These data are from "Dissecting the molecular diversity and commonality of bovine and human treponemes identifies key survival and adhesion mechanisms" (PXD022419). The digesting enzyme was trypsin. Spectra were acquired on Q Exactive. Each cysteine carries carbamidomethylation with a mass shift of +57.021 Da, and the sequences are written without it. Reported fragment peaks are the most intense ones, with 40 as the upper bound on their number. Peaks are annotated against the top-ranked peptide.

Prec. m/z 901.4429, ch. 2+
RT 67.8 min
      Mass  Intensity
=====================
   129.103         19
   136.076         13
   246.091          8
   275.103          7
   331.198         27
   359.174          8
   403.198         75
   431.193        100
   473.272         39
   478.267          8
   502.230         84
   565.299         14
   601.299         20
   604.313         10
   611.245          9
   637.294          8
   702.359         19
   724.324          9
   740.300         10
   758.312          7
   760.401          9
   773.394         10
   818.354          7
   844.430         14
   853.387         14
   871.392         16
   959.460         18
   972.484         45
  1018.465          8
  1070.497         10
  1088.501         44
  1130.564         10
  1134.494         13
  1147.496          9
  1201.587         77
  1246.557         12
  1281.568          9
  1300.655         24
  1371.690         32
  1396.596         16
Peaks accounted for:
- 129.103: y1-H2O
- 136.076: immonium Y
- 275.103: b2
- 331.198: y3
- 403.198: a4
- 431.193: b4
- 478.267: y4
- 502.230: b5
- 565.299: y5
- 601.299: b6
- 702.359: y6
- 773.394: y7
- 844.430: y8
- 959.460: y9
- 1070.497: y10-H2O
- 1088.501: y10
- 1201.587: y11
- 1300.655: y12
- 1371.690: y13
Assignment: [-17.0265]-QYGVAVIEDAAHSFPSK
Probability: 0.99
Modifications: cyclisation to pyroglutamate on the N-terminus; Calculated monoisotopic mass: 1800.8683 Da; Precursor mass error: +1.7 ppm; Explained intensity: 69%; Bonds covered: 12 of 16; Source protein: DegT/DnrJ/EryC1/StrS aminotransferase family protein (spsC, A0A0B7GWZ4); Observed mass: 1800.871 Da